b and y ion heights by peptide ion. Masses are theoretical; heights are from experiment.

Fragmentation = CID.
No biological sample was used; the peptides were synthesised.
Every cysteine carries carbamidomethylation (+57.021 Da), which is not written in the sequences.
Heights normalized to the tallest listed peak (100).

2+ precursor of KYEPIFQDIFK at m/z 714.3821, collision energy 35
292.1656 6 b2
294.1812 6 y2
316.1761 1 b5^2
399.2133 1 y6^2
407.2653 9 y3
421.2082 15 b3
455.7553 1 y7^2
504.2816 7 y8^2
511.2531 1 b8^2
518.2609 1 b4
522.2922 5 y4
567.7951 1 b9^2
568.8030 1 y9^2
631.3450 6 b5
641.3293 1 b10^2
650.3346 7 y10^2
650.3508 7 y5
778.4134 3 b6
797.4192 13 y6
906.4720 3 b7
910.5033 2 y7
1007.5560 100 y8
1021.4989 18 b8
1134.5830 12 b9
1136.5986 33 y9
1281.6514 11 b10
1299.6620 42 y10

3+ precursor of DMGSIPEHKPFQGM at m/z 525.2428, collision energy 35
150.0583 1 y1
207.0798 2 y2
247.0747 100 b2
304.0962 9 b3
335.1384 1 y3
354.1809 1 y6^2
391.1282 11 b4
422.7104 5 y7^2
434.1869 1 b8^2
482.2068 3 y4
487.2317 34 y8^2
498.2344 9 b9^2
504.2122 12 b5
535.7581 63 y9^2
546.7607 1 b10^2
579.2595 4 y5
592.3000 45 y10^2
601.2650 1 b6
620.2950 2 b11^2
635.8161 52 y11^2
664.3268 18 y12^2
684.3243 5 b12^2
707.3545 3 y6
712.8350 13 b13^2
729.8470 6 y13^2
730.3076 6 b7
844.4134 3 y7
867.3665 1 b8
973.4560 1 y8
1070.5088 1 y9

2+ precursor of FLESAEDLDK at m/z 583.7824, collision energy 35
261.1598 54 b2
262.1397 10 y2
345.6689 1 y6^2
375.2238 5 y3
390.2024 17 b3
477.2344 7 b4
490.2508 12 y4
510.2482 2 y9^2
548.2715 7 b5
619.2933 27 y5
677.3141 3 b6
690.3304 24 y6
777.3625 80 y7
792.3410 4 b7
906.4051 100 y8
1019.4891 8 y9
1020.4520 7 b9

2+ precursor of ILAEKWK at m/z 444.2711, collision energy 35
147.1128 1 y1
227.1754 24 b2
295.6685 1 y4^2
298.2125 3 b3
331.1870 7 y5^2
333.1921 5 y2
387.7291 15 y6^2
427.2551 4 b4
461.2871 4 y3
555.3501 1 b5
590.3297 8 y4
661.3668 100 y5
741.4294 3 b6
774.4509 11 y6

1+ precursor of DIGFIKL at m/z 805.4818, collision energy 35
229.1183 3 b2
260.1969 11 y2
286.1397 22 b3
373.2809 14 y3
433.2082 60 b4
520.3494 5 y4
546.2922 47 b5
577.3708 18 y5
674.3872 70 b6
690.4549 100 y6

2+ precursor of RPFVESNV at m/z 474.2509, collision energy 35
232.1292 9 y2
254.1611 19 b2
315.1739 2 b5^2
319.1612 12 y3
358.6899 3 b6^2
401.2296 9 b3
415.7114 100 b7^2
448.2038 19 y4
500.2980 33 b4
547.2722 3 y5
629.3406 32 b5
694.3406 13 y6
716.3726 21 b6
791.3934 1 y7
830.4155 54 b7

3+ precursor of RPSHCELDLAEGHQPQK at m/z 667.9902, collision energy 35
239.6297 1 b4^2
254.1611 5 b2
275.1714 2 y2
319.1745 6 y5^2
319.6450 3 b5^2
341.1932 3 b3
347.6852 6 y6^2
372.2242 28 y3
384.1663 17 b6^2
412.2065 8 y7^2
440.7083 7 b7^2
447.7250 7 y8^2
478.2521 8 b4
498.2218 100 b8^2
500.2827 9 y4
504.2671 28 y9^2
554.7639 44 b9^2
561.7805 8 y10^2
590.2824 45 b10^2
618.3226 7 y11^2
637.3416 15 y5
638.2827 8 b5
654.8037 16 b11^2
683.3145 6 b12^2
694.3631 26 y6
751.8439 27 b13^2
762.8592 3 y13^2
767.3253 7 b6
815.8732 81 b14^2
823.4057 28 y7
831.3887 2 y14^2
864.3995 4 b15^2
874.9047 4 y15^2
880.4094 5 b7
894.4428 36 y8
923.4310 7 y16^2
928.4288 35 b16^2
995.4363 24 b8
1007.5269 7 y9
1108.5204 7 b9
1122.5538 7 y10
1179.5575 4 b10
1235.6378 1 y11
1308.6001 4 b11
1364.6804 1 y12
1365.6216 3 b12
1502.6805 1 b13
1630.7390 1 b14

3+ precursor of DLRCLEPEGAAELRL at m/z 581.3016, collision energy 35
193.1133 1 b3^2
201.1472 3 y3^2
229.1183 2 b2
273.1287 1 b4^2
288.2030 5 y2
301.1870 3 y5^2
329.6707 2 b5^2
365.2163 4 y7^2
385.2194 4 b3
401.2871 15 y3
442.7184 4 b7^2
507.2397 18 b8^2
530.3297 24 y4
535.7504 9 b9^2
542.7853 5 y10^2
545.2501 3 b4
571.2690 34 b10^2
599.3273 1 y11^2
601.3668 34 y5
606.7875 20 b11^2
658.3341 9 b5
671.3088 20 b12^2
672.4039 17 y6
679.3427 2 y12^2
727.8508 11 b13^2
729.4254 28 y7
757.3932 6 y13^2
787.3767 100 b6
805.9014 50 b14^2
858.4680 3 y8
884.4294 1 b7
955.5208 19 y9
1013.4720 4 b8
1070.4935 1 b9
1084.5634 1 y10
1141.5306 1 b10
1212.5677 1 b11
1341.6104 1 b12

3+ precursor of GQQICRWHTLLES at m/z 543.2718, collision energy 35
186.0873 1 b2
235.0925 1 y2
314.1459 1 b3
348.1765 1 y3
350.1872 1 y6^2
372.1845 1 b6^2
427.2299 1 b4
443.2269 1 y7^2
461.2606 1 y4
465.2242 3 b7^2
533.7536 14 b8^2
562.3083 1 y5
584.2775 1 b9^2
587.2606 1 b5
601.2928 1 y9^2
640.8195 10 b10^2
657.8348 1 y10^2
697.3615 37 b11^2
699.3672 1 y6
721.8641 5 y11^2
743.3617 1 b6
761.8828 100 b12^2
785.8934 1 y12^2
885.4465 1 y7
929.4410 1 b7
1066.5000 1 b8

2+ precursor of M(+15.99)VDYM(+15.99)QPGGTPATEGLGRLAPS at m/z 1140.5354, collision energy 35
362.1380 2 b3
387.2238 1 y4
525.2014 7 b4
536.2933 1 y11^2
543.3250 4 y5
600.3464 25 y6
635.3435 1 y13^2
672.2368 11 b5
692.3650 2 y15^2
713.4304 5 y7
770.4519 30 y8
800.2953 42 b6
804.9207 3 y17^2
878.4384 5 y18^2
897.3481 6 b7
899.4945 13 y9
947.4271 19 b18^2
954.3696 11 b8
959.9700 9 y19^2
1000.5422 19 y10
1003.9692 50 b19^2
1011.3911 10 b9
1017.4835 23 y20^2
1067.0177 5 y21^2
1071.5793 4 y11
1088.0140 29 b21^2
1112.4387 50 b10
1168.6321 99 y12
1209.4915 2 b11
1269.6797 12 y13
1280.5286 7 b12
1326.7012 7 y14
1381.5763 5 b13
1383.7227 7 y15
1480.7754 100 y16
1510.6189 9 b14
1567.6404 3 b15
1608.8340 12 y17
1680.7244 10 b16
1755.8694 6 y18
1893.8469 3 b18
1918.9327 1 y19